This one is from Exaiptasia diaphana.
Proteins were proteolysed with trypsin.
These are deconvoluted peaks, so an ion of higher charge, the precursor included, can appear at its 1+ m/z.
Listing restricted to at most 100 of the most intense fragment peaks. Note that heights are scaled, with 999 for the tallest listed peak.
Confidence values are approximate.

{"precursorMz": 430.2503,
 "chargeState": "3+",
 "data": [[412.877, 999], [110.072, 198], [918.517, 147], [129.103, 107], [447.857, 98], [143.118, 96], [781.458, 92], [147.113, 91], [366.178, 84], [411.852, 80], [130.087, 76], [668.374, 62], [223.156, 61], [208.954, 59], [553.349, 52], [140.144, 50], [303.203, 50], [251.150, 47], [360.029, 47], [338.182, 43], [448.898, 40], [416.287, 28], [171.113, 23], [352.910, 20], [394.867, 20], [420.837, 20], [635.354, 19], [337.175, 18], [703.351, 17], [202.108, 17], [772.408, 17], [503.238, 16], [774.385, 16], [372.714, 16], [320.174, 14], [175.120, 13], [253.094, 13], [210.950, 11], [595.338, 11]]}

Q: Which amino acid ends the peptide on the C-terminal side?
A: K, that is, lysine.

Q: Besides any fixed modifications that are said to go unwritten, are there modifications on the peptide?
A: None.

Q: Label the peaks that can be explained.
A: 147.113 y1 | 303.203 y3 | 416.287 y4 | 553.349 y5 | 668.374 y6 | 781.458 y7 | 918.517 y8 | 595.338 y11++ | 171.113 b2 | 129.103 y1-H2O | 130.087 y1-NH3 | 143.118 a2 | 320.174 SLH-H2O internal | 338.182 SLH internal | 366.178 HLD internal | 503.238 HLDH internal | 110.072 immonium H

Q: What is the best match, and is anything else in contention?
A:
1. VASLHLDHLGVK (confident)

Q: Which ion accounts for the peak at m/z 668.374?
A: m/z 668.374 represents y6, namely the last 6 residues (DHLGVK), charge 1+.